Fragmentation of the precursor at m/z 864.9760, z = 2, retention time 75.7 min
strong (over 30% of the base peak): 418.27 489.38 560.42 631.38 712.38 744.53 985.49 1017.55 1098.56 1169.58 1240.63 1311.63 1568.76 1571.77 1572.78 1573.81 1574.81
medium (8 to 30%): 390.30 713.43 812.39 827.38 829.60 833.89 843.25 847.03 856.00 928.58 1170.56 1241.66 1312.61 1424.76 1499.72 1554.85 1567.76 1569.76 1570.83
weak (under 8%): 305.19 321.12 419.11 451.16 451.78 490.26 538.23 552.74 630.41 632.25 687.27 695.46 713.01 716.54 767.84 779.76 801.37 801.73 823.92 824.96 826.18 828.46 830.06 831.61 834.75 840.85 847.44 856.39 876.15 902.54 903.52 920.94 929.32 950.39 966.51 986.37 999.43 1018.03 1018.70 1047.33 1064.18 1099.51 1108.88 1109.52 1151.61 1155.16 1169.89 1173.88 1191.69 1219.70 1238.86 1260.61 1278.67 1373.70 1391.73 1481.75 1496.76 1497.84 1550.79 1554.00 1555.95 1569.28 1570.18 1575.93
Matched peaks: 451.16 = y3 +LYR, 538.23 = y4 +S, 712.38 = y6 +SS, 827.38 = y7 +D, 928.58 = y8 +T, 985.49 = y9 +G, 1098.56 = y10 +L, 1169.58 = y11 +A, 1240.63 = y12 +A, 1311.63 = y13 +A, 418.27 = b1 +[TMTpro]-L, 489.38 = b2 +A, 560.42 = b3 +A, 631.38 = b4 +A, 744.53 = b5 +L, 902.54 = b7 +GT, 1017.55 = b8 +D, 1191.69 = b10 +SS, 1278.67 = b11 +S, 1391.73 = b12 +L, 1554.85 = b13 +Y, 321.12 = y2-NH3, 1151.61 = y11-H2O, 1260.61 = b11-H2O, 1373.70 = b12-H2O, 390.30 = a1, 716.54 = a5, 856.00 = precursor-H2O²⁺, 419.11 = b1 M+1, 490.26 = b2 M+1, 632.25 = b4 M+1, 828.46 = y7 M+1, 903.52 = b7 M+1, 986.37 = y9 M+1, 1099.51 = y10 M+1, 1241.66 = y12 M+1, 1312.61 = y13 M+1, 1555.95 = b13 M+1
Best match: [TMTpro]-LAAALGTDSSSLYR
Certainty: 99%
Mods: a TMTpro tag on the N-terminus
Formula: C69[13C]7H126N18[15N]2O25
Error: -0.2 ppm
Explained intensity: 58%
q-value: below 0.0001
Protein's organism: Streptomyces formicae
Residues the ladder does not order: none

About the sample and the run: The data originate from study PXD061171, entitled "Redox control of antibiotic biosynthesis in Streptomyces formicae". Sampled organism(s): Streptomyces formicae. Conditions of this sample: material: whole-cell biomass; medium: SFM agar; time: 5 days growth. Enzymatic digestion was performed using trypsin. Acquired on Orbitrap Eclipse with CID. Fragment tolerance: 0.5 m/z.